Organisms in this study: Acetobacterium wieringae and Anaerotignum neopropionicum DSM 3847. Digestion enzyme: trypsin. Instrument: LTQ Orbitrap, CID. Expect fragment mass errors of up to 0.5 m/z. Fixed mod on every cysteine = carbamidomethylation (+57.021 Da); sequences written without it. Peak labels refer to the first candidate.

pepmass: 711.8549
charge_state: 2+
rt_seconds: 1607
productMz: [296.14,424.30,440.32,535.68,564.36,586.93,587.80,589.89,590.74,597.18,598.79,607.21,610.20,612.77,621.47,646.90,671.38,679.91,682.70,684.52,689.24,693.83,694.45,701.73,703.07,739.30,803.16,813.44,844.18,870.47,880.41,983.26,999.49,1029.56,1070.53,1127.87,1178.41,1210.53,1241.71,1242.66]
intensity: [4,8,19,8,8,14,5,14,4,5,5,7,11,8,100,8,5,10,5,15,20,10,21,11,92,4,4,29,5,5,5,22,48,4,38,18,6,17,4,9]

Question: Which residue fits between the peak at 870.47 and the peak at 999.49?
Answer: The spacing of 129.02 matches glutamate (E), whose residue mass is 129.04.

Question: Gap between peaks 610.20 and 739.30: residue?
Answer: They sit 129.10 apart, and that matches glutamate (E) (residue mass 129.04).

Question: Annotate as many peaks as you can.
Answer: 296.14 (y2) | 424.30 (y4) | 440.32 (b4) | 564.36 (b11^2) | 610.20 (y6) | 621.47 (b12^2) | 684.52 (b6) | 703.07 (precursor-18^2) | 739.30 (y7) | 813.44 (b7) | 870.47 (b8) | 983.26 (y9) | 999.49 (b9) | 1070.53 (b10) | 1210.53 (y11) | 1241.71 (b12)

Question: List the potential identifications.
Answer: VIARPFEGEAGNY (99%)

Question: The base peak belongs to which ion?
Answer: It is b12^2 at m/z 621.47: the first 12 residues (VIARPFEGEAGN), charge 2+.

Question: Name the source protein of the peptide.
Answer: Phosphopentomutase (deoB, A0A136WBJ8, Anaerotignum neopropionicum), residues 193 to 205.